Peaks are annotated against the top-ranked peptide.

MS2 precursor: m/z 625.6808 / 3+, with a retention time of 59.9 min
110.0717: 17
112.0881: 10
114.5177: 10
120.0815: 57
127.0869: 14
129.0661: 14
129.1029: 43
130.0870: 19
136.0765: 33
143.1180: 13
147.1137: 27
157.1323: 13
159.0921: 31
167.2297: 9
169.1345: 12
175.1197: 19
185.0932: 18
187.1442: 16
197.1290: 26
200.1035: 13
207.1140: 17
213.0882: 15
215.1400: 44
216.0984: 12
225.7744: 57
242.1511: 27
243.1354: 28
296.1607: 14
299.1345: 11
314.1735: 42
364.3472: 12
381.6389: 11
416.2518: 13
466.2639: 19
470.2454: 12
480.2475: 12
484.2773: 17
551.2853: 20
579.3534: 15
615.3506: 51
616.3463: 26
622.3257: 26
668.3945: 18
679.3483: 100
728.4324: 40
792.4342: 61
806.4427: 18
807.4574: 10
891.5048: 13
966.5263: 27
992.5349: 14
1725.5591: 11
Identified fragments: 129.0661 [internal GA], 129.1029 [y1-H2O], 130.0870 [y1-NH3], 147.1137 [y1], 200.1035 [internal GAA], 215.1400 [a2], 216.0984 [internal SQ], 242.1511 [internal ALG], 243.1354 [b2], 296.1607 [b3-H2O], 314.1735 [b3], 416.2518 [y4-CH4SO], 466.2639 [b5-H2O], 480.2475 [y4], 484.2773 [b5], 551.2853 [y5], 579.3534 [b6-H2O], 615.3506 [y7-CH4SO], 622.3257 [y6], 668.3945 [b7], 679.3483 [y7], 728.4324 [y8-CH4SO], 792.4342 [y8], 891.5048 [y9], 966.5263 [b10-H2O], 992.5349 [y10]
Candidate: ELALGLASQTVLGAASM[+15.9949]VK (0.99)
Modified residues: oxidation on M17; Elemental formula: C81H143N21O27S; Calculated monoisotopic mass: 1874.0183 Da; Share of listed intensity explained: 59%; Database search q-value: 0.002; Neutral mass: 1874.021 Da; Residues whose order the peaks leave open: E1-L2, L4-G5, L6-A7, S8-Q9, S16-V18

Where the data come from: Digestion of the proteins employed trypsin. Fragmentation technique: HCD.